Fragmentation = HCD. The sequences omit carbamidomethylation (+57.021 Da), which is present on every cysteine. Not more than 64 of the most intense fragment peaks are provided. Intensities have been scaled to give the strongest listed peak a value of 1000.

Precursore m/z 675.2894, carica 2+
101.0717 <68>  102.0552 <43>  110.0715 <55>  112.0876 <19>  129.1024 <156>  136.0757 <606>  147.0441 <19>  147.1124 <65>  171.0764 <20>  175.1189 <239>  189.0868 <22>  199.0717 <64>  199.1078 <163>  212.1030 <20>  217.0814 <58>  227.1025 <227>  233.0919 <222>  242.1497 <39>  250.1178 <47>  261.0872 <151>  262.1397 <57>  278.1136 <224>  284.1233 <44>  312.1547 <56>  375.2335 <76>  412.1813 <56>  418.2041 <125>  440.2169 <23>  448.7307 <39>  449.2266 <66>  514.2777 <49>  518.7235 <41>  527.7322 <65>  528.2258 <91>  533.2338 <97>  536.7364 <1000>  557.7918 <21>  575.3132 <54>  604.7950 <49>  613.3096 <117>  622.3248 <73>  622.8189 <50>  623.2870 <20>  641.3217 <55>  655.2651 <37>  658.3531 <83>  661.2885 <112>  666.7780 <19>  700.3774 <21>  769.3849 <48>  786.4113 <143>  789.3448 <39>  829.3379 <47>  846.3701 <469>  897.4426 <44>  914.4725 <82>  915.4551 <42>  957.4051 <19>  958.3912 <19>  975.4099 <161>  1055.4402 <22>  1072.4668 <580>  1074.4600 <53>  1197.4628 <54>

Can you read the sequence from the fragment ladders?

The uncharged mass of the precursor at m/z 675.2894 (2+) is 1348.564 Da.

y ladder, read from the C-terminal end, beginning with water plus a proton (19.018):
y1 175.1189: +156.1011 = R
y3 418.2041: +243.0852 = tentatively D + Q, or E + N, or G + W, order unknown
y4 533.2338: +115.0297 = D
y5 661.2885: +128.0547 = Q
y6 789.3448: +128.0563 = Q
y7 846.3701: +57.0253 = G
y8 975.4099: +129.0398 = E
y9 1072.4668: +97.0569 = P
Remaining mass between the last y ion and MH+: 277.10 = tentatively N + Y, order unknown

Partial sequence: [gap 277.10]PEGQQD[gap 243.0852]R.

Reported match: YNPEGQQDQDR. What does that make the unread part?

The gap of 277.10 is YN, calculated 277.106.
The gap of 243.0852 is QD, calculated 243.086.
Calculated mass 1348.564 Da; observed 1348.564 Da.

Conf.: confident, 99%
Peak annotations: y9^2 536.7364 | Imm-Y 136.0757 | y9 1072.4668 | y7 846.3701 | y1 175.1189 | internal-PE 227.1025 | b2 278.1136 | internal-PE-CO 199.1078 | y8 975.4099 | b2-NH3 261.0872 | y3 418.2041 | y5 661.2885 | y4 533.2338 | y9-NH3^2 528.2258 | Imm-Q 101.0717 | y9-H2O^2 527.7322 | internal-PEGQ 412.1813 | a2 250.1178 | y7-NH3 829.3379 | internal-PEG 284.1233 | Imm-E 102.0552 | y6 789.3448 | internal-PEGQQD 655.2651 | y9-NH3 1055.4402 | internal-NP 212.1030 | y8-NH3 958.3912 | parent-NH3^2 666.7780 | Imm-R-NH3 112.0876 | y8-H2O 957.4051